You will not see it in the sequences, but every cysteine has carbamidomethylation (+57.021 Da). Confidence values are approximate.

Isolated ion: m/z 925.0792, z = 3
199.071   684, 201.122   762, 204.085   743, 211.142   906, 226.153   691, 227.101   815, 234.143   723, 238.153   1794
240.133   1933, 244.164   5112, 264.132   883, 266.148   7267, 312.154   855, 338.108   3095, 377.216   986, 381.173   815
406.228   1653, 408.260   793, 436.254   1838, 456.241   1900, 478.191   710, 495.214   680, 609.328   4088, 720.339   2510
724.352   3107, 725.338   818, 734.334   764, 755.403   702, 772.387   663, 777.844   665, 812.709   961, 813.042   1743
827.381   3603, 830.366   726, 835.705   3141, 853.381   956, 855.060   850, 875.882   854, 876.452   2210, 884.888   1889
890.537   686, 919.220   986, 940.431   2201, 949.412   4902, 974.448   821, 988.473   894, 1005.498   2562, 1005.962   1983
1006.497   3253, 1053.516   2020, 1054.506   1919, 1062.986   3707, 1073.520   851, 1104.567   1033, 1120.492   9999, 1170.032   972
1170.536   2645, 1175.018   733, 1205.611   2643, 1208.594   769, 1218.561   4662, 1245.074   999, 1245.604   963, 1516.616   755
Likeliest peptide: LGS[Phospho]PVDNLEDVDRDDLTDDSVFTR (almost certain)
Modified residues: phosphorylation on S3; Chemical formula: C112H178N31O49P; Calculated mass: 2772.2127 Da; Explained intensity: 51%; Backbone bonds with an ion: 14 of 23; Observed mass: 2772.216 Da
Marked peaks:
199.071   684 none, 201.122   762 none, 204.085   743 none, 211.142   906 none, 226.153   691 none, 227.101   815 none, 234.143   723 none, 238.153   1794 none
240.133   1933 b3-H3PO4+, 244.164   5112 none, 264.132   883 none, 266.148   7267 none, 312.154   855 int PVD, 338.108   3095 b3+, 377.216   986 none, 381.173   815 none
406.228   1653 none, 408.260   793 none, 436.254   1838 b5-H3PO4+, 456.241   1900 none, 478.191   710 none, 495.214   680 none, 609.328   4088 y5+, 720.339   2510 y12++
724.352   3107 y6+, 725.338   818 none, 734.334   764 none, 755.403   702 none, 772.387   663 none, 777.844   665 y13++, 812.709   961 y21+++, 813.042   1743 y21+++ 13C
827.381   3603 y14++, 830.366   726 none, 835.705   3141 none, 853.381   956 none, 855.060   850 none, 875.882   854 y15-H2O++, 876.452   2210 none, 884.888   1889 y15++
890.537   686 none, 919.220   986 none, 940.431   2201 y8+, 949.412   4902 y16++, 974.448   821 none, 988.473   894 none, 1005.498   2562 none, 1005.962   1983 y17++
1006.497   3253 none, 1053.516   2020 y9+, 1054.506   1919 none, 1062.986   3707 y18++, 1073.520   851 none, 1104.567   1033 none, 1120.492   9999 y19++, 1170.032   972 y20++
1170.536   2645 y20++ 13C, 1175.018   733 none, 1205.611   2643 none, 1208.594   769 none, 1218.561   4662 y21++, 1245.074   999 none, 1245.604   963 none, 1516.616   755 none

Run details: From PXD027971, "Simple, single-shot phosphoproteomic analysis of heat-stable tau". Organisms in this study: Macaca mulatta and Rattus norvegicus. Recorded for this sample: material: dorsolateral prefrontal cortex; time: 15.5 years of age; age group: young; extract: heat-stable fraction, TiO2 phosphopeptide enrichment. The peptides result from digestion with trypsin. For these measurements the instrument was Q Exactive.